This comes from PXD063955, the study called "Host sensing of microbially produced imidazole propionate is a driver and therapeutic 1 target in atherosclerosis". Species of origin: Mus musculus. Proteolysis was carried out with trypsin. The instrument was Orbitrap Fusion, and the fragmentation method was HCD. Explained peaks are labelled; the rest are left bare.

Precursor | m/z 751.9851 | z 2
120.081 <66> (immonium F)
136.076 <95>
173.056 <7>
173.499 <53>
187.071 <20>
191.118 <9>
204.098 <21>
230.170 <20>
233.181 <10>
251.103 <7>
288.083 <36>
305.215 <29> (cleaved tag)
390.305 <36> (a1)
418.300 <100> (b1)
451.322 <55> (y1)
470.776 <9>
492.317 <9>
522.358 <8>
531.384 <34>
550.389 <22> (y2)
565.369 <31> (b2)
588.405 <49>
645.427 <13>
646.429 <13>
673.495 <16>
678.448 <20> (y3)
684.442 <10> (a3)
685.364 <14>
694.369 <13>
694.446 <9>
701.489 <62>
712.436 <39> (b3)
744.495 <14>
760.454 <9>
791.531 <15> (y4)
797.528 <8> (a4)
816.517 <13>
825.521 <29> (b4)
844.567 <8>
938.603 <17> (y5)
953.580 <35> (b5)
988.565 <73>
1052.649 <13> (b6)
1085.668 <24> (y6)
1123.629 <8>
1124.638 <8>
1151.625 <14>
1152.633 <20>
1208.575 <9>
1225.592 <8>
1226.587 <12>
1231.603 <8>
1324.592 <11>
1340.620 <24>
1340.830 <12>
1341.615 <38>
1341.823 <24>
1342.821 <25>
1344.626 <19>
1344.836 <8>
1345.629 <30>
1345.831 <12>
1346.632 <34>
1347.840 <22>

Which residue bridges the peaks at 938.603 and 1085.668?
gap=147.065; residue=phenylalanine (F); residue mass=147.068

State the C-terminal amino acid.
Residue: lysine (K).

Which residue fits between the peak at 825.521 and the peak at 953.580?
The gap comes to 128.059. The residue that fits is glutamine (Q), residue mass 128.059.

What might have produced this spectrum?
1) [+304.2071]-LFFLQVK[+304.2071], 0.99

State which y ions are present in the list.
y1, y2, y3, y4, y5 and y6.